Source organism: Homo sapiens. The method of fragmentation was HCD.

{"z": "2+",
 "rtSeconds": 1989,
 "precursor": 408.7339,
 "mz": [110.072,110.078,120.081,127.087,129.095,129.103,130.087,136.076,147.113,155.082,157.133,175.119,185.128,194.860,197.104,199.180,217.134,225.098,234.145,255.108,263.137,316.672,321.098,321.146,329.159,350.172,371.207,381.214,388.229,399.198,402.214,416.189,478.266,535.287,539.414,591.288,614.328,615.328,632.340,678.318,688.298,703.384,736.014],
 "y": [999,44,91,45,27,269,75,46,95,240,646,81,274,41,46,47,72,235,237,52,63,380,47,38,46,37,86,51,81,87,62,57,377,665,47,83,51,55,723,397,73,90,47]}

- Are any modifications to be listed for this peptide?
  None.

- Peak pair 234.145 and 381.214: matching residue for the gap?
  The two peaks differ by 147.069; this matches phenylalanine (F), residue mass 147.068.

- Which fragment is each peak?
  - imm F, 120.081
- internal-PG-CO, 127.087
- y1-H2O, 129.103
- y1-NH3, 130.087
- y1, 147.113
- internal-PG, 155.082
- a2, 157.133
- b2, 185.128
- y2, 234.145
- y6++, 316.672
- y3, 381.214
- y4, 478.266
- y5, 535.287
- y6-H2O, 614.328
- y6, 632.340
- y7, 703.384

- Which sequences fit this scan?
  #1 LAPGPFSK | 0.99

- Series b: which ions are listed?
  b2.

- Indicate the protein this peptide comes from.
  Transcription factor Sp6 (SP6, Q3SY56), residues 87 to 94.